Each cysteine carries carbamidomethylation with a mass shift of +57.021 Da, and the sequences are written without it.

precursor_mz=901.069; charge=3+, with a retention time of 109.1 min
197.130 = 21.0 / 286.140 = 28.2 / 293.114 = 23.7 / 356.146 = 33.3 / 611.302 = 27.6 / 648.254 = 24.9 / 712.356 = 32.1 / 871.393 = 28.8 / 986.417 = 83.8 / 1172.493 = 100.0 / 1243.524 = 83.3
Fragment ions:
871.393  y7
986.417  y8
1172.493  y9
1243.524  y10
286.140  b3
611.302  b6
712.356  b7
197.130  internal PV
293.114  internal EY
356.146  internal PEE
648.254  internal PEEYE
Assignment: GLDPVETPEEYEVAWDETYEAMK
Conf.: 0.90
PTMs: none | Formula: C120H173N25O44S | Calculated monoisotopic mass: 2700.1789 Da | Share of listed intensity explained: 100% | Bonds covered: 7 of 22 | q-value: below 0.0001 | Source protein: Protein translocase subunit SecA (secA, A0AAJ5V9M0) | Protein positions: 513-535 | Measured neutral mass: 2700.185 Da

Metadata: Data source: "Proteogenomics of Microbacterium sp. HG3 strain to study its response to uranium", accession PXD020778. The sample comes from Microbacterium sp. Conditions of this sample: strain: HG3. Proteolytic enzyme: trypsin. Mass spectrometer used: Q Exactive HF.